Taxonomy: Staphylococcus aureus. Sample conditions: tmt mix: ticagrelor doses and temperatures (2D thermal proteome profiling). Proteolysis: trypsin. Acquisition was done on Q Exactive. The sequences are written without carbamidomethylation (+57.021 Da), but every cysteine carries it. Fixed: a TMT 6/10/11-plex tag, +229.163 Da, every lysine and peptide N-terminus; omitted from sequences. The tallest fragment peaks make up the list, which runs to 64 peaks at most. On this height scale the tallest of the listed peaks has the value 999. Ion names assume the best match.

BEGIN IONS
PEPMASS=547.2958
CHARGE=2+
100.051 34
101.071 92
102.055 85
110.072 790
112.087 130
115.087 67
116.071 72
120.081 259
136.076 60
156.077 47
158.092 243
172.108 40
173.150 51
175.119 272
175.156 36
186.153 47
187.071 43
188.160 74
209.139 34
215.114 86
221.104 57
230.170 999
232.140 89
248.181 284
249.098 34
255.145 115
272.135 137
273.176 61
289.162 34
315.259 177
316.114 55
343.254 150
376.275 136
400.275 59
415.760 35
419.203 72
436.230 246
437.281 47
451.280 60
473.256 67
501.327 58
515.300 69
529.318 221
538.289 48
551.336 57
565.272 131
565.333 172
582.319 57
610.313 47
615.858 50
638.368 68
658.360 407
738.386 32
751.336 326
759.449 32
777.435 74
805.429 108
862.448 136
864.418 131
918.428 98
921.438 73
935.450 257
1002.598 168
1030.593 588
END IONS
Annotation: tag ion (230.170); b4 (658.360); y7 (751.336); y1 (175.119); immonium F (120.081); y4 (436.230); y1-NH3 (158.092); b3 (529.318); a1 (315.259); b1 (343.254); y3-NH3 (272.135); b6 (862.448); y5 (565.272); immonium R-NH3 (112.087); b5 (805.429); y2 (232.140); y2-NH3 (215.114); immonium E (102.055); a5 (777.435); y4-NH3 (419.203); b2 (400.275); a3 (501.327); int GEE (316.114); precursor-H2O++ (538.289); y3 (289.162)
Rank 1: IGEEFGGR
Reliability: 0.99
Elemental formula: C45[13C]4H77N12[15N]O15 | Calculated monoisotopic mass: 1092.5767 Da | Precursor mass error: +0.4 ppm | Intensity explained: 52% | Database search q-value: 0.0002 | Precursor neutral mass: 1092.577 Da